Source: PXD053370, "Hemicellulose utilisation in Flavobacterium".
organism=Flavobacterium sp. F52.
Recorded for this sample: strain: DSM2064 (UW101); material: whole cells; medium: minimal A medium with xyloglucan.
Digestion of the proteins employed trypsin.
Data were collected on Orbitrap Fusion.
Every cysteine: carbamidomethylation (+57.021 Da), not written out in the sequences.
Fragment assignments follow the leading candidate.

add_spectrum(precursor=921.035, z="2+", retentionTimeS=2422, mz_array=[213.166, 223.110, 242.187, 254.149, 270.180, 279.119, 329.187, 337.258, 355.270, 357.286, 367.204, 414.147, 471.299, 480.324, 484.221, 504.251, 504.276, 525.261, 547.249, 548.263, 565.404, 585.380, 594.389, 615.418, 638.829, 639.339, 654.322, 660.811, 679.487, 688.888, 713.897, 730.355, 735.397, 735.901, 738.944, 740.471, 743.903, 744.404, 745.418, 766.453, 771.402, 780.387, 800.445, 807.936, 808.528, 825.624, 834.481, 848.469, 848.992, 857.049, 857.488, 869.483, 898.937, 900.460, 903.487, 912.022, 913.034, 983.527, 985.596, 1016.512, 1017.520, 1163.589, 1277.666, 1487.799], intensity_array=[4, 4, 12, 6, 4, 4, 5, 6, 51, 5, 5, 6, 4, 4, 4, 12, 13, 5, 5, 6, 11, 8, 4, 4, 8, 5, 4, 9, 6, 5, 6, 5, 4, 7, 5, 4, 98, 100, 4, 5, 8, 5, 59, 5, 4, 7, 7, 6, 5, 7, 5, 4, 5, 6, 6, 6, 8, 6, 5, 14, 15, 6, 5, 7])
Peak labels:
  367.204 y3 +GYK
  504.251 y4 +H
  1016.512 y9
  1163.589 y10 +F
  638.829 y11^2 +L
  743.903 y13^2 +PL
  800.445 y14^2 +I
  242.187 b2 +LK
  355.270 b3 +I
  565.404 b5 +PL
  766.453 b14^2
  735.397 y13-NH3^2
  337.258 b3-H2O
  808.528 b7-NH3
  912.022 parent-H2O^2
  735.901 y13-NH3^2 13C
  744.404 y13^2 13C
  1017.520 y9 13C
Proposed peptides:
1. LKIPLLFGQDVIHGYK 0.85
2. IKIPLLFGQDVIHGYK 0.15
PTMs: none
Elemental formula: C89H141N21O21
Monoisotopic mass: 1840.0611 Da
Matched intensity: 62%
Backbone bonds with an ion: 8 of 15
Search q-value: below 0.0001
Observed mass: 1840.055 Da
Stretches of unproven order: L1-K2, P4-L5, G8-I12, Y15-K16